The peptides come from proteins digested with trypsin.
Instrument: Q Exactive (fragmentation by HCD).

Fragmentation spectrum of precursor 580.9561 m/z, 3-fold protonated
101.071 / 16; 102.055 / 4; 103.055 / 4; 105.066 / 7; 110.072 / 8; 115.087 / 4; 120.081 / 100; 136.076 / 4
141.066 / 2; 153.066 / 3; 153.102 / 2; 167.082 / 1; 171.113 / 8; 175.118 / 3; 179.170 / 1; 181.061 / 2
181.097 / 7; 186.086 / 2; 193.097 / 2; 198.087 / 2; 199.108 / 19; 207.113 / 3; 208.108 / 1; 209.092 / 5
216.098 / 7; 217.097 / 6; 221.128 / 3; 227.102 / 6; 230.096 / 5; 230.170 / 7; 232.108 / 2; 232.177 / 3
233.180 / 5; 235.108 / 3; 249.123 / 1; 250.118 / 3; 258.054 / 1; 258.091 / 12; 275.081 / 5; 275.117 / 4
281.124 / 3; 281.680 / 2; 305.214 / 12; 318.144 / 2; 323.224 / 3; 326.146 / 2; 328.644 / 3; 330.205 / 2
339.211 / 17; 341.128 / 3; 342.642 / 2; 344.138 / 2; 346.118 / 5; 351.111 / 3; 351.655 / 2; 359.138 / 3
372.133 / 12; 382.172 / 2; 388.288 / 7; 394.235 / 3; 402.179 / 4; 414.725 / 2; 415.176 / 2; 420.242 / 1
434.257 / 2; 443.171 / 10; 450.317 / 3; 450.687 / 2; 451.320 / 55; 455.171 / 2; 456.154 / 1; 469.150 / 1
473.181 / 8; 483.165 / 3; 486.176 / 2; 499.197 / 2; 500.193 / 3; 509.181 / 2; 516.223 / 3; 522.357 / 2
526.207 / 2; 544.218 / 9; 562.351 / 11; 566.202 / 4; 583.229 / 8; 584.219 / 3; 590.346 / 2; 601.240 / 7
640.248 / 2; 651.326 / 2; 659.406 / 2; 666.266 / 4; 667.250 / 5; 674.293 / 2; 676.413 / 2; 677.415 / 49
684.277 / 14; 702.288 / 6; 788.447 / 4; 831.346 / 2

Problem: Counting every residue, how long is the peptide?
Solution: 13 residues long.

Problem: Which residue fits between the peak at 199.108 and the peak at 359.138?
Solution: Gap of 160.030 observed, consistent with residue mass 160.031 for cysteine (C) with carbamidomethylation.

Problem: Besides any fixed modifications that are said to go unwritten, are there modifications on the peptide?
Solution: Yes, it is modified: carbamidomethylation on C3 and a TMTpro tag on K13.

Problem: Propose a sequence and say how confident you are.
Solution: TPC(+57.02)NAGTFSQPEK(+304.21)
How sure: almost certain, 99%

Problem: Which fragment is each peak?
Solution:
m/z 451.320: y1 +K(+304.21)
m/z 677.415: y3 +PE
m/z 339.211: y3++
m/z 199.108: b2 +TP
m/z 359.138: b3 +C(+57.02)
m/z 473.181: b4 +N
m/z 544.218: b5 +A
m/z 601.240: b6 +G
m/z 702.288: b7 +T
m/z 562.351: y2-H2O
m/z 281.680: y2-H2O++
m/z 659.406: y3-H2O
m/z 330.205: y3-H2O++
m/z 788.447: y4-NH3
m/z 394.235: y4-H2O++
m/z 181.097: b2-H2O
m/z 341.128: b3-H2O
m/z 455.171: b4-H2O
m/z 456.154: b4-NH3
m/z 526.207: b5-H2O
m/z 583.229: b6-H2O
m/z 584.219: b6-NH3
m/z 684.277: b7-H2O
m/z 831.346: b8-H2O
m/z 171.113: a2
m/z 516.223: a5
m/z 674.293: a7
m/z 186.086: internal-NA
m/z 198.087: internal-SQ-H2O
m/z 207.113: internal-FS-CO
m/z 209.092: internal-PE-H2O
m/z 216.098: internal-SQ
m/z 217.097: internal-FS-H2O
m/z 221.128: internal-TF-CO
m/z 227.102: internal-PE
m/z 230.096: internal-PC(+57.02)-CO
m/z 235.108: internal-FS
m/z 249.123: internal-TF
m/z 258.091: internal-PC(+57.02)
m/z 275.081: internal-C(+57.02)N
m/z 346.118: internal-C(+57.02)NA
m/z 372.133: internal-PC(+57.02)N
m/z 443.171: internal-PC(+57.02)NA
m/z 500.193: internal-PC(+57.02)NAG
m/z 101.071: Q immonium
m/z 102.055: E immonium
m/z 120.081: F immonium
m/z 305.214: whole tag

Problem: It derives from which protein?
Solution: Mitotic checkpoint protein BUB3 (BUB3, O43684), residues 127 to 139.

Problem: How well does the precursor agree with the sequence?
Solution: Since the calculated m/z is 580.9564, the error works out to -0.5 ppm.

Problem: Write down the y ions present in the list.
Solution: y1 and y3.

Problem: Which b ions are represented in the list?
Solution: b2, b3, b4, b5, b6 and b7.